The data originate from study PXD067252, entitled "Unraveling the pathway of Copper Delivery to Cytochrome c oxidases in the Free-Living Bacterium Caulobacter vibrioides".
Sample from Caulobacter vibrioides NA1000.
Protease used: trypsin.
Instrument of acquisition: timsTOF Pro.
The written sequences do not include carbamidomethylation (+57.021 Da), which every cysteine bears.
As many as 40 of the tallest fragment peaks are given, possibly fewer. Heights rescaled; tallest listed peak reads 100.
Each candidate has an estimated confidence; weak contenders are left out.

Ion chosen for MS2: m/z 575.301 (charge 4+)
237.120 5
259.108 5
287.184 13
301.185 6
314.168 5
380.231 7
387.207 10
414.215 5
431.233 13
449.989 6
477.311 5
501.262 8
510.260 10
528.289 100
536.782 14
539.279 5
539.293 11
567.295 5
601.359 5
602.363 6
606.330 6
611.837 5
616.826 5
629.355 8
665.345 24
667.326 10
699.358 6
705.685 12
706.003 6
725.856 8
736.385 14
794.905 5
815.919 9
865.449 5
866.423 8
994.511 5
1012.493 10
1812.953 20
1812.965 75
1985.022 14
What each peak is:
mz,ion
431.233,y4
528.289,y5 +P
665.345,y6 +H
736.385,y7 +A
1012.493,y9 +FE
1812.965,y16
1985.022,y18 +GD
314.168,b3 +LAE
414.215,y4-NH3
601.359,internal PLRPH
Putative IDs:
  LAEGDPLRPHVTFEAHPQAGR: 90%
Mods: none
Chemical formula: C101H156N32O30
Calculated mass: 2297.1665 Da
Matched intensity: 53%
Protein: Ribosomal-protein-alanine acetyltransferase (CCNA_00213, A0A0H3C318)
Species: Caulobacter vibrioides
Precursor neutral mass: 2297.175 Da